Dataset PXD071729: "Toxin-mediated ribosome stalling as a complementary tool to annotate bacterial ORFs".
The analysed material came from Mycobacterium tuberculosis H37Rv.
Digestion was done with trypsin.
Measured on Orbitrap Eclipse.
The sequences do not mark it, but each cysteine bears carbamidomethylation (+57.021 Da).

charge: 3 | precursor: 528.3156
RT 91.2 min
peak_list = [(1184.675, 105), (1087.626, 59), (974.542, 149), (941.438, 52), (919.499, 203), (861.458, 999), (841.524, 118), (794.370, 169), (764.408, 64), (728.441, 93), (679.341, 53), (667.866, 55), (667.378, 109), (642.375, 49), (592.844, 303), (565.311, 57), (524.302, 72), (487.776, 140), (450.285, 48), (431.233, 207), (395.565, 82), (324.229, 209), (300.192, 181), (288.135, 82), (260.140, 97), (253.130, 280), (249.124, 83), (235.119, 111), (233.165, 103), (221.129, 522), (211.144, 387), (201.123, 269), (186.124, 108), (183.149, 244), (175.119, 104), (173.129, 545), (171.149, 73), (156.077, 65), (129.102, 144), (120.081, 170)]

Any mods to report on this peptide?
No, none.

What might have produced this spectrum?
TVVVPLLPAQDFKR
How sure: 0.99

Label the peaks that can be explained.
mz,ion
861.46,y7
173.13,a2
211.14,PL internal
592.84,y10^2
201.12,b2
183.15,PL-28 internal
324.23,PLL internal
431.23,y7^2
300.19,b3
120.08,immonium F
974.54,y8
487.78,y8^2
1184.68,y10
175.12,y1
764.41,y6
1087.63,y9
565.31,y4
642.38,y11^2
450.29,y3

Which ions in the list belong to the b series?
b2 and b3.

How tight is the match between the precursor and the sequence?
The calculated m/z comes out at 528.3154, for an error of +0.4 ppm.

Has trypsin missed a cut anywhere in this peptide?
1, after K13.

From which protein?
Phosphoribosylamine--glycine ligase (purD, P9WHM9), residues 201 to 214.